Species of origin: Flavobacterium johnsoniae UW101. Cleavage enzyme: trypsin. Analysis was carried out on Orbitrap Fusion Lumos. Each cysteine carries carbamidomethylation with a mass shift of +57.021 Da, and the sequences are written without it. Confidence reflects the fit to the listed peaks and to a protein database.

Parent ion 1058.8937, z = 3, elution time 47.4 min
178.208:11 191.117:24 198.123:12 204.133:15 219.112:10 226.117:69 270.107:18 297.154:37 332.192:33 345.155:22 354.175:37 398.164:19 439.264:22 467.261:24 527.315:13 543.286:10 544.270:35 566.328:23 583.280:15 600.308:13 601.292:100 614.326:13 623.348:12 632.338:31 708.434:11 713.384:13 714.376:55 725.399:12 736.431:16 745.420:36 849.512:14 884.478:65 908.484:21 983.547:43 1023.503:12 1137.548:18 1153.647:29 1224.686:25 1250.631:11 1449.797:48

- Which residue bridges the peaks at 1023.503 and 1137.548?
  Gap 114.045: asparagine (N), residue mass 114.043.

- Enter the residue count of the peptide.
  31 residues in total.

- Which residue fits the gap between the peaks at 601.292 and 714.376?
  A difference of 113.084 is observed; it matches leucine or isoleucine (L/I), residue mass 113.084.

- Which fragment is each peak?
  y(2) +GK: 204.133
y(4) +GA: 332.192
y(6) +PN[+0.9840]: 544.270
y(7) +G: 601.292
y(8) +I: 714.376
y(10) +GI: 884.478
y(11) +V: 983.547
y(13) +GI: 1153.647
y(14) +A: 1224.686
y(16) +PQ: 1449.797
y(16)²⁺: 725.399
b(2) +AF: 219.112
b(6): 632.338
b(7) +L: 745.420
b(8) +Y: 908.484
b(9) +D: 1023.503
b(10) +N: 1137.548
b(11) +L: 1250.631
b(6)-H2O: 614.326
a(2): 191.117
int PQ-CO: 198.123
int PQ: 226.117
int GPN[+0.9840]: 270.107
int PQA: 297.154
int PQAG: 354.175
int PN[+0.9840]GAG: 398.164
int PQAGI: 467.261
int PQAGIV: 566.328

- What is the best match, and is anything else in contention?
  1) AFGDKLLYDNLNFTLPQAGIVGIIGPN[+0.9840]GAGK, 0.95